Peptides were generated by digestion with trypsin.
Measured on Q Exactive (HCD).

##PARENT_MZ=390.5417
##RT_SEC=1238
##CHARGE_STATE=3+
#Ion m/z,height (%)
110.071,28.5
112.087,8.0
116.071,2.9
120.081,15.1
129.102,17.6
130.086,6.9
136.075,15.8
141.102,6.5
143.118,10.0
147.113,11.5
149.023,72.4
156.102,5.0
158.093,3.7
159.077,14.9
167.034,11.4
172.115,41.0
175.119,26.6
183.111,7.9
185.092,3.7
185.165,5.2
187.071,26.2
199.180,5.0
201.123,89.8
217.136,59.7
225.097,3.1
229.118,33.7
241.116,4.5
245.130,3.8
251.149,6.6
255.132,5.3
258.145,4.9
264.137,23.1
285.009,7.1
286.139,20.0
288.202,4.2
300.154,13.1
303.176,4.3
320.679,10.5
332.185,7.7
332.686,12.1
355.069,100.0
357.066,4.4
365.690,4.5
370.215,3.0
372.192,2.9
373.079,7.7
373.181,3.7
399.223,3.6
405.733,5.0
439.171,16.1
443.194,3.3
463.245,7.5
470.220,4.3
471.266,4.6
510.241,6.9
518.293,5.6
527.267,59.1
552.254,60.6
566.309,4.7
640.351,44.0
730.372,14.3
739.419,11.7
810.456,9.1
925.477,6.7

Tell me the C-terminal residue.
R, that is, arginine.

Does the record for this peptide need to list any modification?
No modifications to list.

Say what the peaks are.
  110.07 immonium H
  112.09 immonium R-NH3
  158.09 y1-NH3
  175.12 y1
  217.14 a2
  245.13 b2
  255.13 y4-H2O 2+
  264.14 y4 2+
  286.14 DAV internal
  300.15 IDA internal
  303.18 y2
  320.68 y5 2+
  370.22 y6 2+
  373.18 y3-NH3
  399.22 IDAV internal
  405.73 y7 2+
  463.25 y8 2+
  510.24 y4-NH3
  527.27 y4
  640.35 y5
  739.42 y6
  810.46 y7
  925.48 y8

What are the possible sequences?
  MIDAVIHSQR (confidence 0.99)

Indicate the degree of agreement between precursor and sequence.
Referenced to the computed m/z of 390.5414, the error is +0.8 ppm.